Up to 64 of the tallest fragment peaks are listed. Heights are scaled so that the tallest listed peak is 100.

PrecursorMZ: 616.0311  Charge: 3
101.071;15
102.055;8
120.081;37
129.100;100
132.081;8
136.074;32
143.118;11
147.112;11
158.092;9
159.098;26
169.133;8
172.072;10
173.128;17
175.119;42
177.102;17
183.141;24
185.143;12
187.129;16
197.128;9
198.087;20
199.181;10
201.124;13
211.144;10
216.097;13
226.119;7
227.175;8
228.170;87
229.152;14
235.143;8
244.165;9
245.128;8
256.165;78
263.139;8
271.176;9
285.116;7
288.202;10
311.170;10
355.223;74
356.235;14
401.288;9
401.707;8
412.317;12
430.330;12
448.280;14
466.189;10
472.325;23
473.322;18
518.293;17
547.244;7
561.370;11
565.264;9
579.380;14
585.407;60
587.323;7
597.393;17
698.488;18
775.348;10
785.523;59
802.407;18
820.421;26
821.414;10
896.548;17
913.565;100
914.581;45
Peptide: [+57.0215]-VVVYSNTIQSIIAIIR
Match probability: 65%
Fragment ions: y1 = 175.12, y2 = 288.20, y3 = 401.29, y4 = 472.33, y5 = 585.41, y6 = 698.49, y7 = 785.52, y8 = 913.57, b2 = 256.17, b4 = 518.29, b7 = 820.42, y1-NH3 = 158.09, y2-NH3 = 271.18, y8-NH3 = 896.55, b5-H2O = 587.32, b7-H2O = 802.41, a1 = 129.10, a2 = 228.17, int(SI-CO) = 173.13, int(NT-H2O) = 198.09, int(II-CO) = 199.18, int(SI) = 201.12, int(NT) = 216.10, int(II) = 227.18, int(VY-CO) = 235.14, int(VY) = 263.14, int(YSNT) = 466.19, Imm-Q = 101.07, Imm-Y = 136.07

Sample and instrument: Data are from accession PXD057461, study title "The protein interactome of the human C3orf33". The sample was obtained from Homo sapiens. The sample: strain: U2OS; material: cells; genotype: stable expression of 3xFlag-tagged C3orf33; treatment: anti-Flag affinity purification; medium: DMEM high glucose with 10% FBS; extract: anti-Flag bead eluate (3xFlag peptide competition). Digestion: trypsin. The instrument was Q Exactive.